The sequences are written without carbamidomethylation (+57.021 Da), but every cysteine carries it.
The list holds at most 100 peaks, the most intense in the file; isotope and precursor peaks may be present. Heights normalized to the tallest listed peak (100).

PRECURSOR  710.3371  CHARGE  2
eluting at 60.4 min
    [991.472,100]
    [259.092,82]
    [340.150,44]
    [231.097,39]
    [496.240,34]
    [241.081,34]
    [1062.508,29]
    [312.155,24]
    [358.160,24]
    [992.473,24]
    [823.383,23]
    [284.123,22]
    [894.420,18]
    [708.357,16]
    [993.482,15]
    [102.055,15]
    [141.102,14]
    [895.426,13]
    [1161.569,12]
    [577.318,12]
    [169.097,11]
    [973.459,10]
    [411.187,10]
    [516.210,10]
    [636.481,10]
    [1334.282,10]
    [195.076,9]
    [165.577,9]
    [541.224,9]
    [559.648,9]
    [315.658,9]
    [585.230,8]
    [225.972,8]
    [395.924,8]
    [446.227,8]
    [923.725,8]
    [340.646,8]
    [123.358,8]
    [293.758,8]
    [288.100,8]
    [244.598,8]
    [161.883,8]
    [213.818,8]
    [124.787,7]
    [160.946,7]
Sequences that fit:
1. EEVAPADMTSLEK [99%]
PTMs: none
Precursor error: -0.2 ppm
Intensity explained: 75%
Bonds covered: 7 of 12
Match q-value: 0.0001
Protein: Periplakin (PPL, A0A671V0I1)
Species: Sparus aurata
Neutral mass: 1418.660 Da
Stretches of unproven order: T9-K13
Fragment annotation: 102.055 a1; 141.102 int AP-CO; 169.097 int AP; 231.097 a2; 241.081 b2-H2O; 259.092 b2; 284.123 int PAD; 340.150 b3-H2O; 358.160 b3; 411.187 b4-H2O; 496.240 y9++; 516.210 int PADMT; 577.318 y5; 708.357 y6; 823.383 y7; 894.420 y8; 895.426 y8 iso1; 973.459 y9-H2O; 991.472 y9; 992.473 y9 iso1; 993.482 y9 iso2; 1062.508 y10; 1161.569 y11

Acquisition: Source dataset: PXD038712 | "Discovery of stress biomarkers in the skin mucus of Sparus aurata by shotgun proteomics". Biological source: Sparus aurata. Experimental condition: material: skin mucus; treatment: hypoxia. Digestion of the proteins employed trypsin. MS used: Q Exactive.